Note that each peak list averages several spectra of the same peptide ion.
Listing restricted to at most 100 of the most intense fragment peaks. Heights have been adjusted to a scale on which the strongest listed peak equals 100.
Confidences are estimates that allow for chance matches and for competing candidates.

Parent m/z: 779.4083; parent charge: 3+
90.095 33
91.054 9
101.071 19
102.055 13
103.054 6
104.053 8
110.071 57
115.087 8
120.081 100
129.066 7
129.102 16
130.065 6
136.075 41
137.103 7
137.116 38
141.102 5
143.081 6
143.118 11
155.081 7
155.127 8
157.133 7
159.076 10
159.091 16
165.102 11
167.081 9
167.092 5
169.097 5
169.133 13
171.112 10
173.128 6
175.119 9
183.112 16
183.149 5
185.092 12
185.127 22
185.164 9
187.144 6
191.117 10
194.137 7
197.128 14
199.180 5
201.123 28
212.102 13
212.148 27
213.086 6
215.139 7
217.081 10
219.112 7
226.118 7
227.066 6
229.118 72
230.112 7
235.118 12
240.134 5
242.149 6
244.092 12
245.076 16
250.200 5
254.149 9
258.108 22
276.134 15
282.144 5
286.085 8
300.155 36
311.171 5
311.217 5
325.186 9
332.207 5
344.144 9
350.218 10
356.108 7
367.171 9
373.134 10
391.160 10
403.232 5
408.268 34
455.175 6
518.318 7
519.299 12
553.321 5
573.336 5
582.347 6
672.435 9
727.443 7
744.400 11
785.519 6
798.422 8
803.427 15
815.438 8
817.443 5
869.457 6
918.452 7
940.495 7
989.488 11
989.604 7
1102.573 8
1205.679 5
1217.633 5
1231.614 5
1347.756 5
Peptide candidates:
- IDAAFQDEVAASEGFLK[+8.0142]QPVGK[+8.0142]	0.99
Formula: C92[13C]12H162N22[15N]4O34 | Explained intensity: 43%
Identified fragments: 101.071: Q immonium, 102.055: E immonium, 120.081: F immonium, 137.116: y1-H2O, 155.127: y1, 194.137: y2-H2O, 201.123: a2, 212.102: AAS-H2O internal, 212.148: y2, 229.118: b2, 230.112: AAS internal, 242.149: VAA internal, 254.149: PVG internal, 258.108: DAA internal, 282.144: b3-H2O, 300.155: b3, 311.217: y3, 325.186: QPV internal, 344.144: DEV internal, 373.134: QDE internal, 391.160: FQD internal, 408.268: y4, 519.299: y5-NH3, 672.435: y6, 785.519: y7, 989.604: y9, 1205.679: y11, 1347.756: y13

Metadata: Organism(s): Escherichia coli. Spectra were acquired by HCD fragmentation.